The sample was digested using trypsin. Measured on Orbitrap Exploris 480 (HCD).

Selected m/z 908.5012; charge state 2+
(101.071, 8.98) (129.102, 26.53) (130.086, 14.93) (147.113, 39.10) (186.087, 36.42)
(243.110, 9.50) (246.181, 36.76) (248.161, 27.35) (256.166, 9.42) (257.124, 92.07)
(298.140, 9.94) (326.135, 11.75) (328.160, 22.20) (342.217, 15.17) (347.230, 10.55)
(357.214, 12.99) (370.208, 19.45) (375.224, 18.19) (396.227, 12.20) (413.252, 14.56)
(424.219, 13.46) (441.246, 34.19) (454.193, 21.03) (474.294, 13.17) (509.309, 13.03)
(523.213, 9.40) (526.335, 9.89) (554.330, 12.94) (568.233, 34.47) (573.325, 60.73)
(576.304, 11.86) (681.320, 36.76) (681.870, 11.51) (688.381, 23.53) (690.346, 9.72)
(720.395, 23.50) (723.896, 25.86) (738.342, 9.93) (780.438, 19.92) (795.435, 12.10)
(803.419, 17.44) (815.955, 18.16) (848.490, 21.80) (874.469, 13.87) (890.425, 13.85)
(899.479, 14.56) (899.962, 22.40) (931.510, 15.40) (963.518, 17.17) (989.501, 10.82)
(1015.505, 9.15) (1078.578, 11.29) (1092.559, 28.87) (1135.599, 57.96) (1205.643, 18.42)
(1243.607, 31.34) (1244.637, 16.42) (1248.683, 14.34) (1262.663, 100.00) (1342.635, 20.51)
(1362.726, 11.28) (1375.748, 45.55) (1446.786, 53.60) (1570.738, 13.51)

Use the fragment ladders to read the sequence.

Converting the precursor at m/z 908.5012 (2+) to neutral mass gives 1814.988 Da.

y series, read from the C-terminus, beginning at water plus a proton (19.018):
y1 147.113: +128.095 = K
y2 248.161: +101.048 = T
y3 347.230: +99.069 = V
y5 573.325: +226.095 = maybe E + P; order not shown
y6 720.395: +147.070 = F
y7 848.490: +128.095 = K
y8 963.518: +115.028 = D
y9 1092.559: +129.041 = E
y10 1205.643: +113.084 = L/I
y11 1262.663: +57.020 = G
y12 1375.748: +113.085 = L/I
y13 1446.786: +71.038 = A
From the end of the y ladder to the whole peptide (MH+): 369.21 = an unresolved gap

b ladder (N-terminus first), start = proton (1.007):
b2 186.087: +185.080 = maybe A + N, or G + Q; order not shown
b3 257.124: +71.037 = A
b4 370.208: +113.084 = L/I
b5 441.246: +71.038 = A
b6 554.330: +113.084 = L/I

These steps get as far as [185.080]ALALGLEDKF[226.095]VTK, leaving the gaps open. Any L could be I.

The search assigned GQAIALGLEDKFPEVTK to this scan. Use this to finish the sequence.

GQ weighs 185.080, for the gap of 185.080.
PE weighs 226.095, for the gap of 226.095.
Whole peptide: calculated 1814.978 Da, measured 1814.988.

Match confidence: 99%
Peak assignments:
147.113: y1
248.161: y2
347.230: y3
573.325: y5
720.395: y6
848.490: y7
963.518: y8
1092.559: y9
1205.643: y10
1262.663: y11
1375.748: y12
688.381: y12^2
1446.786: y13
723.896: y13^2
780.438: y14^2
815.955: y15^2
186.087: b2
257.124: b3
370.208: b4
441.246: b5
554.330: b6
129.102: y1-H2O
130.086: y1-NH3
424.219: b5-NH3
342.217: a4
413.252: a5
526.335: a6
256.166: int. AIA
101.071: imm(Q)